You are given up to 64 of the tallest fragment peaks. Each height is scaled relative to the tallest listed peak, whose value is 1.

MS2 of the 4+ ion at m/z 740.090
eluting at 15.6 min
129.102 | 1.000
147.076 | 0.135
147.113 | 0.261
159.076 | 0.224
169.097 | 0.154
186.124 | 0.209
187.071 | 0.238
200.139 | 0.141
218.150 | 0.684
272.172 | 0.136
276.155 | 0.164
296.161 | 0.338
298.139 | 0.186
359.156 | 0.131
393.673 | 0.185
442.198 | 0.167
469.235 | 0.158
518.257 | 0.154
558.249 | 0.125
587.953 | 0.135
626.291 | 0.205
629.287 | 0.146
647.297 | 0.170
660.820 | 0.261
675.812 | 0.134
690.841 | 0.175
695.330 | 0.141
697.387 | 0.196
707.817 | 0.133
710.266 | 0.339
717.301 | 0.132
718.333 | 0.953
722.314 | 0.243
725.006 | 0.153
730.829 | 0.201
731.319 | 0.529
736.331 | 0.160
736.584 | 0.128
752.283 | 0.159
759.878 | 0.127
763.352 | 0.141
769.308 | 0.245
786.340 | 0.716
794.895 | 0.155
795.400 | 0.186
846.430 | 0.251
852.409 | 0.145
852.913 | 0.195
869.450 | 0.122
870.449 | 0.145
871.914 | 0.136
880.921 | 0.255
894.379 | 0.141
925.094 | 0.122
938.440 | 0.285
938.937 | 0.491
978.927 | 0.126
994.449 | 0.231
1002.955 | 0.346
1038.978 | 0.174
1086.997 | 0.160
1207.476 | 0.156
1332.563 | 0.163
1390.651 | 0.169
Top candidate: DAGKEGNNPAENGDAKTDQAQKAEGAGDAK (90%)
Formula: C117H189N39O51; Share of listed intensity explained: 47%; Cleavages seen: 14 of 29; Observed mass: 2956.331 Da; Residues the ladder does not order: D1-A2, G3-G6, A10-N12, A15-K16, T17-Q21, G25-D28
Fragment matches:
129.102 | 1.000 <y1-18>
147.076 | 0.135 <unassigned>
147.113 | 0.261 <y1>
159.076 | 0.224 <a2>
169.097 | 0.154 <unassigned>
186.124 | 0.209 <unassigned>
187.071 | 0.238 <b2>
200.139 | 0.141 <y2-18>
218.150 | 0.684 <y2>
272.172 | 0.136 <unassigned>
276.155 | 0.164 <unassigned>
296.161 | 0.338 <unassigned>
298.139 | 0.186 <int(PAE)>
359.156 | 0.131 <unassigned>
393.673 | 0.185 <b8(2+)>
442.198 | 0.167 <b9(2+)>
469.235 | 0.158 <unassigned>
518.257 | 0.154 <y6>
558.249 | 0.125 <b6>
587.953 | 0.135 <unassigned>
626.291 | 0.205 <unassigned>
629.287 | 0.146 <y7-18>
647.297 | 0.170 <y7>
660.820 | 0.261 <unassigned>
675.812 | 0.134 <unassigned>
690.841 | 0.175 <unassigned>
695.330 | 0.141 <y14(2+)>
697.387 | 0.196 <unassigned>
707.817 | 0.133 <unassigned>
710.266 | 0.339 <unassigned>
717.301 | 0.132 <unassigned>
718.333 | 0.953 <y8>
722.314 | 0.243 <unassigned>
725.006 | 0.153 <unassigned>
730.829 | 0.201 <unassigned>
731.319 | 0.529 <unassigned>
736.331 | 0.160 <unassigned>
736.584 | 0.128 <unassigned>
752.283 | 0.159 <unassigned>
759.878 | 0.127 <unassigned>
763.352 | 0.141 <unassigned>
769.308 | 0.245 <b8-17>
786.340 | 0.716 <b8>
794.895 | 0.155 <y16(2+)>
795.400 | 0.186 <y16(2+) M+1>
846.430 | 0.251 <y9>
852.409 | 0.145 <y17(2+)>
852.913 | 0.195 <y17(2+) M+1>
869.450 | 0.122 <unassigned>
870.449 | 0.145 <unassigned>
871.914 | 0.136 <y18-18(2+)>
880.921 | 0.255 <y18(2+)>
894.379 | 0.141 <unassigned>
925.094 | 0.122 <unassigned>
938.440 | 0.285 <unassigned>
938.937 | 0.491 <unassigned>
978.927 | 0.126 <unassigned>
994.449 | 0.231 <unassigned>
1002.955 | 0.346 <unassigned>
1038.978 | 0.174 <unassigned>
1086.997 | 0.160 <unassigned>
1207.476 | 0.156 <unassigned>
1332.563 | 0.163 <unassigned>
1390.651 | 0.169 <unassigned>

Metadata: Species: Homo sapiens. Conditions of this sample: clinical group: histologically normal; time: adult; material: natural killer cells; extract: basic reversed-phase peptide fractionation; method: basic reversed-phase fractionation, LTQ Orbitrap Elite; fraction: 06. The fragmentation method was HCD.